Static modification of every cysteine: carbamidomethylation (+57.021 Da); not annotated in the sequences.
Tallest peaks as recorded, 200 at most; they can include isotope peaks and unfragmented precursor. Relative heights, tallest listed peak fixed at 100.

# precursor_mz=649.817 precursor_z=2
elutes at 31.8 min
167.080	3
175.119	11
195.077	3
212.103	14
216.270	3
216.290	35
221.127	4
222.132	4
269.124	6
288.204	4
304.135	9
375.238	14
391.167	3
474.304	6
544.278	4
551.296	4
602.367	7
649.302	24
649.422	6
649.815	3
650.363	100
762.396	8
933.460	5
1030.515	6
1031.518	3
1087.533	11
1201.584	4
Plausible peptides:
1) PNGPGNCQVSLR [high, 99%]
Mods: only the fixed ones
Cleavages seen: 10 of 11
Observed mass: 1297.619 Da
Termini: one end was not made by the enzyme
Order not shown by the fragments: G5-N6
Peak labels: y_1 175.119, y_2 288.204, y_3 375.238, y_4 474.304, y_5 602.367, y_6 762.396, y_8 933.460, y_9 1030.515, y_10 1087.533, y_10++ 544.278, y_11 1201.584, b_2 212.103, b_3 269.124, b_2-NH3 195.077, parent++ 649.815, y_9 13C 1031.518

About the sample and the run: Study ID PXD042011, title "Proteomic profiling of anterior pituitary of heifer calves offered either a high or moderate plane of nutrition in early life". The sample material stems from Bos taurus. Recorded for this sample: material: anterior pituitary; treatment: high plane of nutrition; time: 21 weeks of age. Digestion of the proteins employed trypsin. Mass spectrometer: Q Exactive HF. Fragmentation method: HCD.